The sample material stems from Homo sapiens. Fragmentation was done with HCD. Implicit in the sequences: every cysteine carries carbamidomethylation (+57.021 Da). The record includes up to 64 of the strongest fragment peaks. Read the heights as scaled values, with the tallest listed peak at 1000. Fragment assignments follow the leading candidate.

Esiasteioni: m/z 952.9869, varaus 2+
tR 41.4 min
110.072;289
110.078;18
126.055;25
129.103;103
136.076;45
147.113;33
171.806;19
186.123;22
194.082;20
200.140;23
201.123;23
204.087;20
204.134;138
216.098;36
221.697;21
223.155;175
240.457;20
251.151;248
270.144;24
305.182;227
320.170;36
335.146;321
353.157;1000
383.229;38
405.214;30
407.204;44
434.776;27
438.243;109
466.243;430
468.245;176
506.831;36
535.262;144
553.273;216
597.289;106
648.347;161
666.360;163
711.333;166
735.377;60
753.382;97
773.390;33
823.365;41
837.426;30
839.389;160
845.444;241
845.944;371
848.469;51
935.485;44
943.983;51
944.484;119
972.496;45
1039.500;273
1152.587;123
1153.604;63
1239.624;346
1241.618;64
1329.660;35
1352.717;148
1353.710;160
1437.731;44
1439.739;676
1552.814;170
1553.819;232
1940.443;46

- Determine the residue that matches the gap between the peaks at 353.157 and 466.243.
  A residue mass of 113.084, that of leucine or isoleucine (L/I), matches the observed gap of 113.086.

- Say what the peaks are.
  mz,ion
147.113,y1
204.134,y2
305.182,y3
468.245,y4
597.289,y5
711.333,y6
839.389,y7
1039.500,y9
1152.587,y10
1239.624,y11
1352.717,y12
1439.739,y13
1552.814,y14
845.444,y15++
216.098,b2
353.157,b3
466.243,b4
553.273,b5
666.360,b6
753.382,b7
1437.731,b13
129.103,y1-H2O
186.123,y2-H2O
335.146,b3-H2O
535.262,b5-H2O
648.347,b6-H2O
735.377,b7-H2O
848.469,b8-H2O
935.485,b9-H2O
438.243,a4
943.983,parent-H2O++
944.484,parent-NH3++
201.123,int IS
223.155,int HI-CO
251.151,int HI
110.072,imm. H
136.076,imm. Y
845.944,y15++ iso1
1353.710,y12 iso1
1553.819,y14 iso1

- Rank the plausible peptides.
  * SQHISLSLSLQNEYTGK, confident, 99%